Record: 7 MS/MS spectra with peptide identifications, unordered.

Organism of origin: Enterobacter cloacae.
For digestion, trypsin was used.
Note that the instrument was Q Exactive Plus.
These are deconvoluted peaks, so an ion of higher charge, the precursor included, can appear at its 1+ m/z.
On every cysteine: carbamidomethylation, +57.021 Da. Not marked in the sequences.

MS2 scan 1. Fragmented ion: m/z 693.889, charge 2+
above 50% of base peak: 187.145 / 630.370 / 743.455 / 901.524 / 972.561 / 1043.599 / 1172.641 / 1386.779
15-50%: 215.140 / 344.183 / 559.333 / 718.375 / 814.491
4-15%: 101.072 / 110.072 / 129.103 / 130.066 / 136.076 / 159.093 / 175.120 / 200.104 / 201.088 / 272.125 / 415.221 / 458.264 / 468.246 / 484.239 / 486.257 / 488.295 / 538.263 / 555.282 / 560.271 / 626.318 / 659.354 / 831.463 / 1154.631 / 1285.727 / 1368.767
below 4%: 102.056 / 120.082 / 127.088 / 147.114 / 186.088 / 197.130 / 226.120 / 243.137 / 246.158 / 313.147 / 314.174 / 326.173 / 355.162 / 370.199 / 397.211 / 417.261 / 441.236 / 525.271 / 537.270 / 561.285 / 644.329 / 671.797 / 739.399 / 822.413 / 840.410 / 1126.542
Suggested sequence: TLEAASALAAANKR (firm)
Intensity explained: 84%; Protein's organism: Enterobacter cloacae; Neutral mass: 1385.763 Da; Order not fixed by the main ion series: N12-K13
Peak labels: immonium E = 102.056, y1 = 175.120, int(AN) = 186.088, a2 = 187.145, b2-H2O = 197.130, int(EA) = 201.088, b2 = 215.140, int(LE) = 243.137, int(EAA) = 272.125, int(LEA) = 314.174, b3-H2O = 326.173, b3 = 344.183, b4-H2O = 397.211, b4 = 415.221, y3 = 417.261, a5 = 458.264, b5-H2O = 468.246, b5 = 486.257, y4 = 488.295, b6-H2O = 555.282, y5 = 559.333, b7-H2O = 626.318, y6 = 630.370, b7 = 644.329, b8-H2O = 739.399, y7 = 743.455, y8 = 814.491, y9 = 901.524, y10 = 972.561, y11 = 1043.599, y12-H2O = 1154.631, y12 = 1172.641, y13 = 1285.727, prec = 1386.779

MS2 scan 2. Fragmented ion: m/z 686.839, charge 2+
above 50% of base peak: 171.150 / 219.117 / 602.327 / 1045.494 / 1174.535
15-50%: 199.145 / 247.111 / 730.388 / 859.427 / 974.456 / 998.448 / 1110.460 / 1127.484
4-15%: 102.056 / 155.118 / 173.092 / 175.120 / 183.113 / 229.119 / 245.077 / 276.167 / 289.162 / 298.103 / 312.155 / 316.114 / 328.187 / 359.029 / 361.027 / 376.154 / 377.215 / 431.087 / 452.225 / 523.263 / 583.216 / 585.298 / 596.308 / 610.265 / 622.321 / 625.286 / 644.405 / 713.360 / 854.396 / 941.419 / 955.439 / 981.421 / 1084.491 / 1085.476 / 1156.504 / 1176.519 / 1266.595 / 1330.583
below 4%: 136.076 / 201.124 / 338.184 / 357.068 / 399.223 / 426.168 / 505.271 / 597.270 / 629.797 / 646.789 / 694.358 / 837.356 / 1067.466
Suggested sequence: VVEADEQPQTTR (firm)
Intensity explained: 57%; Protein's organism: Enterobacter cloacae; Neutral mass: 1371.663 Da; Order not fixed by the main ion series: none
Peak labels: immonium E = 102.056, a2 = 171.150, y1 = 175.120, b2 = 199.145, int(VE-CO) = 201.124, int(VE) = 229.119, int(DE) = 245.077, y2 = 276.167, int(EAD-H2O) = 298.103, int(EAD) = 316.114, b3 = 328.187, y3 = 377.215, b4 = 399.223, y4 = 505.271, y5-NH3 = 585.298, y5 = 602.327, b6-H2O = 625.286, y6-NH3 = 713.360, y6 = 730.388, y7 = 859.427, y8 = 974.456, y9 = 1045.494, y10 = 1174.535

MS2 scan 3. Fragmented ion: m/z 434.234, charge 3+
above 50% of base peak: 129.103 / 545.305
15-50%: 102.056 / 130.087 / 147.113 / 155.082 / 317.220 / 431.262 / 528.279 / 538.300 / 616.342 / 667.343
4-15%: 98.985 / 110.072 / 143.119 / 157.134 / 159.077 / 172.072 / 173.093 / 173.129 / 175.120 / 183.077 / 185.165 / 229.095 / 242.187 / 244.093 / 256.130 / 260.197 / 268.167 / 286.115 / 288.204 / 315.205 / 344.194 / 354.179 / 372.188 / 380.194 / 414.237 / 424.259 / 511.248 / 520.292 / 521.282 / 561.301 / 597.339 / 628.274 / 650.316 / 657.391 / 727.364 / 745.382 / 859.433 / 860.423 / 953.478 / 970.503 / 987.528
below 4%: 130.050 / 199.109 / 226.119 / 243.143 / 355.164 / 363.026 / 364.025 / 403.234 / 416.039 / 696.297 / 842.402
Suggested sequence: EAIKNEANNGLK (firm)
Intensity explained: 68%; Neutral mass: 1299.680 Da; Order not fixed by the main ion series: E1-I3
Peak labels: a1 = 102.056, y1-H2O = 129.103, y1-NH3 = 130.087, y1 = 147.113, int(NG) = 172.072, a2 = 173.093, b2-H2O = 183.077, int(NN) = 229.095, y2-H2O = 242.187, int(NE) = 244.093, y2 = 260.197, int(NNG) = 286.115, y3 = 317.220, int(KNE-H2O) = 354.179, int(KNE) = 372.188, y4-NH3 = 414.237, b4-H2O = 424.259, y4 = 431.262, y5-NH3 = 528.279, b5-H2O = 538.300, y5 = 545.305, y6 = 616.342, b6-H2O = 667.343, y7 = 745.382, y8-NH3 = 842.402, y8 = 859.433, y9-NH3 = 970.503, y9 = 987.528

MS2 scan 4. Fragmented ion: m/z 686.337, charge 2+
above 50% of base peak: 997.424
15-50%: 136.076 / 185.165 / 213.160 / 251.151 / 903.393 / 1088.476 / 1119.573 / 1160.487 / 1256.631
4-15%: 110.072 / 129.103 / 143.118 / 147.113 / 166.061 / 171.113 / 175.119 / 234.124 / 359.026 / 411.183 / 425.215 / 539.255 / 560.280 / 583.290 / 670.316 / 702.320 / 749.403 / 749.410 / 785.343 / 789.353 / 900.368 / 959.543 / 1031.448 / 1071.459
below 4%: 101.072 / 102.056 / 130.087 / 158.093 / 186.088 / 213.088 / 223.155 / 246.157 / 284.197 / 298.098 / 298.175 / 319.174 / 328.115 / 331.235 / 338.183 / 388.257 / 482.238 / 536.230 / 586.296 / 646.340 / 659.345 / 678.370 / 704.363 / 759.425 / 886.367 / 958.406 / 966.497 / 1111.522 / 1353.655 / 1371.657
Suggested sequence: LGIGQNSYNSYR (firm)
Intensity explained: 29%; Protein's organism: Enterobacter cloacae; Neutral mass: 1370.659 Da; Order not fixed by the main ion series: L1-G2
Peak labels: immonium Q = 101.072, immonium Y = 136.076, a2 = 143.118, y1-NH3 = 158.093, b2 = 171.113, y1 = 175.119, b3 = 284.197, y2 = 338.183, y3 = 425.215, y9-NH3 2+ = 536.230, y4 = 539.255, y5 = 702.320, y6 = 789.353, y7-NH3 = 886.367, y7 = 903.393, y8 = 1031.448, y9-NH3 = 1071.459, y9 = 1088.476

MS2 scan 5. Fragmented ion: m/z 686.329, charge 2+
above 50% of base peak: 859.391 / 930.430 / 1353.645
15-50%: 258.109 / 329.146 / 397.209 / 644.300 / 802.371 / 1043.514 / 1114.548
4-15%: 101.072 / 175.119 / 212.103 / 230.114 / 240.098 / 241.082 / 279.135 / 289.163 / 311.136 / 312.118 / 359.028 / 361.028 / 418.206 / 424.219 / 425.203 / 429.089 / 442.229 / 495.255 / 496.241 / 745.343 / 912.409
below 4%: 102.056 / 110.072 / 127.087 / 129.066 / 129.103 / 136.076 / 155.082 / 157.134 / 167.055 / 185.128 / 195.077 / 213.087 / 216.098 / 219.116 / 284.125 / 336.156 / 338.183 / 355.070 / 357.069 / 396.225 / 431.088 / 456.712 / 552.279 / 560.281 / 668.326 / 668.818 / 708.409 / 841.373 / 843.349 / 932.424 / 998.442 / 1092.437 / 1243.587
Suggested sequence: QEALAGGTPEENR (firm)
Intensity explained: 73%; Protein's organism: Enterobacter cloacae; Neutral mass: 1370.643 Da; Order not fixed by the main ion series: P9-E10
Peak labels: a1 = 101.072, immonium E = 102.056, int(AG) = 129.066, int(AL-CO) = 157.134, y1 = 175.119, int(AL) = 185.128, int(GGT) = 216.098, a2 = 230.114, b2-H2O = 240.098, b2-NH3 = 241.082, b2 = 258.109, y2 = 289.163, b3-H2O = 311.136, b3-NH3 = 312.118, b3 = 329.146, y3 = 418.206, b4-H2O = 424.219, b4-NH3 = 425.203, b4 = 442.229, y9-H2O 2+ = 456.712, b5-H2O = 495.255, b5-NH3 = 496.241, b6-H2O = 552.279, y5 = 644.300, y6 = 745.343, y7 = 802.371, y8 = 859.391, y9 = 930.430, y10 = 1043.514, y11 = 1114.548, y12 = 1243.587

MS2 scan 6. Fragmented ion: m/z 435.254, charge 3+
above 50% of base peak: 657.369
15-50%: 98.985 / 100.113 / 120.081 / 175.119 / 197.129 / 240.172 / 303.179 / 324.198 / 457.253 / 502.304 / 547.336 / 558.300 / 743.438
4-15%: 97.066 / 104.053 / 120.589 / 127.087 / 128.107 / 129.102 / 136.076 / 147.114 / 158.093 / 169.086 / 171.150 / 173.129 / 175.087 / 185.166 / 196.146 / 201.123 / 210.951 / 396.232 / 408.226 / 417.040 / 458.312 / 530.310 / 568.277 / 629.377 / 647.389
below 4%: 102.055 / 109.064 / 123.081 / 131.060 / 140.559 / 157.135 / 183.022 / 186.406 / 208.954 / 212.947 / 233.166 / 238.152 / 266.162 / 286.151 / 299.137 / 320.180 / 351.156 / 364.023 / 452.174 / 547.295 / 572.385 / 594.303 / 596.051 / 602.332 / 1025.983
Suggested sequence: RLIYTLSGPQR (good)
Intensity explained: 30%; Neutral mass: 1302.740 Da; Order not fixed by the main ion series: R1-T5, L6-S7, G8-P9
Peak labels: b2-NH3 2+ = 127.087, immonium Y = 136.076, y1-NH3 = 158.093, y1 = 175.119, y2-NH3 = 286.151, y2 = 303.179, y6-H2O 2+ = 320.180, b5 2+ = 324.198, y4 = 457.253, b5-H2O = 629.377, b5 = 647.389, y6 = 657.369

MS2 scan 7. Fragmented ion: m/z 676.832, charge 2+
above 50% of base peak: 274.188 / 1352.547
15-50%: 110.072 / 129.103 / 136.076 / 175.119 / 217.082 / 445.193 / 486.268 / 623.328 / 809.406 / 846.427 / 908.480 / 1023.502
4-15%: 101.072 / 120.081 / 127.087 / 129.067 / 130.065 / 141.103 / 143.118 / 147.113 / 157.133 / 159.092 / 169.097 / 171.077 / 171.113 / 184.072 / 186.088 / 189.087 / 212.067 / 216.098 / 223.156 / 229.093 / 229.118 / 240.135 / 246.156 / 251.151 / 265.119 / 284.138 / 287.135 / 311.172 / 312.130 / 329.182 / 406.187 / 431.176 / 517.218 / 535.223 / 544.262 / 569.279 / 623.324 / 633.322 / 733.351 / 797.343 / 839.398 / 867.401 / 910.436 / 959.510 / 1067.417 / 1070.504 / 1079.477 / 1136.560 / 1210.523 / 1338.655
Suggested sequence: TDIDVWHPDVR (firm)
Intensity explained: 42%; Neutral mass: 1351.649 Da; Order not fixed by the main ion series: T1-D2, P8-D9
Peak labels: immonium H = 110.072, immonium W = 159.092, y1 = 175.119, a2 = 189.087, b2 = 217.082, int(DI) = 229.118, y2 = 274.188, b4 = 445.193, y4 = 486.268, b5 = 544.262, y5 = 623.328, y6 = 809.406, b7 = 867.401, y7 = 908.480, y8 = 1023.502, b9 = 1079.477